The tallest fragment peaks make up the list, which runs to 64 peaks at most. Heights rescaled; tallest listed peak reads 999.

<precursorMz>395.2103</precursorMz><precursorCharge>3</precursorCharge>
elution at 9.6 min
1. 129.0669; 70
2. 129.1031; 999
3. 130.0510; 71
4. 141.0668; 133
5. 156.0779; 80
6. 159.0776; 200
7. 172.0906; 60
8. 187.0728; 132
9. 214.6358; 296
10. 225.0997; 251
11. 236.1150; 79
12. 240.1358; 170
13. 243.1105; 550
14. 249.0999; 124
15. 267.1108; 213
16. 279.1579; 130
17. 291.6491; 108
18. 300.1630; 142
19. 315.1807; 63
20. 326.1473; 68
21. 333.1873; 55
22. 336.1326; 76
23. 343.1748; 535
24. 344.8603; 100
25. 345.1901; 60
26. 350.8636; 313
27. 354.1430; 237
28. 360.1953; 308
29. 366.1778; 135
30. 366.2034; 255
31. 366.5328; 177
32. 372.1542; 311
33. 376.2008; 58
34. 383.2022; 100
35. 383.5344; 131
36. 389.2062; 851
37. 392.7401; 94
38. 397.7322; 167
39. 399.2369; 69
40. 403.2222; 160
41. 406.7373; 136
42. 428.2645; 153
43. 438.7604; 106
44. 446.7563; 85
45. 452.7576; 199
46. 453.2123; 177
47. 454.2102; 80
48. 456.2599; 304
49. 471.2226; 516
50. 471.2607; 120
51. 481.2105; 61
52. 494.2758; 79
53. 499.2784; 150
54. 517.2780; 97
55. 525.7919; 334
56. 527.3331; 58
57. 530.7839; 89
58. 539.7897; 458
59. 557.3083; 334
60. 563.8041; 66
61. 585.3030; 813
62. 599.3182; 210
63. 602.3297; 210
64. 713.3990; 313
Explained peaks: y(2) +HS 243.1105, y(3) +E 372.1542, y(4) +V 471.2226, y(4)(2+) 236.1150, y(5) +K 599.3182, y(5)(2+) 300.1630, y(8)(2+) +RIE 499.2784, y(8)(3+) 333.1873, y(9)(2+) +E 563.8041, y(9)(3+) 376.2008, b(2) +GE 187.0728, b(3) +R 343.1748, b(3)(2+) 172.0906, b(4) +I 456.2599, b(5) +E 585.3030, b(6) +K 713.3990, b(7)(2+) +V 406.7373, b(8)(2+) +E 471.2607, b(9)(2+) +H 539.7897, y(2)-18 225.0997, y(3)-18 354.1430, y(4)-18 453.2123, y(5)-17(2+) 291.6491, b(3)-17 326.1473, b(7)-18(2+) 397.7322, b(9)-18(2+) 530.7839, a(2) 159.0776, a(3) 315.1807, a(4) 428.2645, a(5) 557.3083, precursor-18(3+) 389.2062, internal EH-18 249.0999, internal EH 267.1108, internal VEH 366.1778, internal ERI 399.2369, internal KVEH 494.2758, internal RIEK 527.3331
Candidate: GERIEKVEHS [99%]
Molecular formula: C49H82N16O18 | Monoisotopic mass: 1182.5993 Da | Precursor error: +8.2 ppm | Bonds covered: 9 of 9 | Protein match: Beta-2-microglobulin (B2M, P61769) | Position in protein: 63-72 | Residues the ladder does not order: none

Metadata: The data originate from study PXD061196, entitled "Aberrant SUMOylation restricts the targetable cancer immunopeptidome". Sample from Homo sapiens. Cells lysed in 1% CHAPS; HLA-A/B/C complexes immunopurified with W6/32 antibody, peptides eluted with 1% TFA, C18 desalted; nano-LC-MS/MS data-dependent acquisition on Orbitrap, unspecific Byonic search with netMHCpan binding assignment. Conditions of this sample: strain: Karpas-1106P; material: cells (cell line); health: primary mediastinal large B-cell lymphoma; extract: HLA class-I bound peptides (W6/32 immunopurification). Digestion: none; peptides measured without protease treatment. The spectra come from Q Exactive, and fragmentation was by HCD.